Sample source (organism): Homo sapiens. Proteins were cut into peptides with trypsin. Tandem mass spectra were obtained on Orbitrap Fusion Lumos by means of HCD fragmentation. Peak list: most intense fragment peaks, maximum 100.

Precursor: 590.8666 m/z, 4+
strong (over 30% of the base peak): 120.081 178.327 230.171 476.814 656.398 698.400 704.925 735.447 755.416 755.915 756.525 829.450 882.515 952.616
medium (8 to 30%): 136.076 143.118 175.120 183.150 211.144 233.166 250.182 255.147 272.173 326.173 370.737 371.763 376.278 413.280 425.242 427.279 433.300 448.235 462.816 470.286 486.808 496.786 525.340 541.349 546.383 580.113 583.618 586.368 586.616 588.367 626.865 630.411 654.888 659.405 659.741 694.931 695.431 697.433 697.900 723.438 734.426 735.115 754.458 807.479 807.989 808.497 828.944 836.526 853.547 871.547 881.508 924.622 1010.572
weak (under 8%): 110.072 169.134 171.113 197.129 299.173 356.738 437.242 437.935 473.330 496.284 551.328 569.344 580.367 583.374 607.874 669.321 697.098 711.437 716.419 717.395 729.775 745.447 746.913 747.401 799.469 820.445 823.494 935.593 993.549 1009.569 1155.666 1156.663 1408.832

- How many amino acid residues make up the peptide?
  17 residues long.

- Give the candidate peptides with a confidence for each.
  (+229.16)-LRPGSLVPPLETEK(+229.16)LPR
Estimated probability: 0.99

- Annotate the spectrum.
  704.93 [y10++], 476.81 [b7++], 656.40 [y9++], 952.62 [b7], 230.17 [cleaved tag], 486.81 [y6++], 525.34 [b8++], 470.29 [y10+++], 924.62 [a7], 427.28 [b6++], 175.12 [y1], 836.53 [b6-NH3], 697.43 [b15+++ isotope], 659.74 [b14+++ isotope], 723.44 [b5-NH3], 586.37 [parent-H2O++++], 695.43 [b11++ isotope], 694.93 [b11++], 586.62 [parent-NH3++++], 853.55 [b6], 371.76 [y4++], 630.41 [b10++], 659.41 [b14+++], 250.18 [b2++], 255.15 [y2-NH3], 272.17 [y2], 370.74 [b5++], 754.46 [y11++], 437.24 [int PPLE], 697.10 [b15+++], 935.59 [b7-NH3], 437.94 [y9+++], 745.45 [b12++], 551.33 [y7++], 1408.83 [y10], 607.87 [y8++]

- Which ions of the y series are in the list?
  y1, y2, y4, y6, y7, y8, y9, y10 and y11.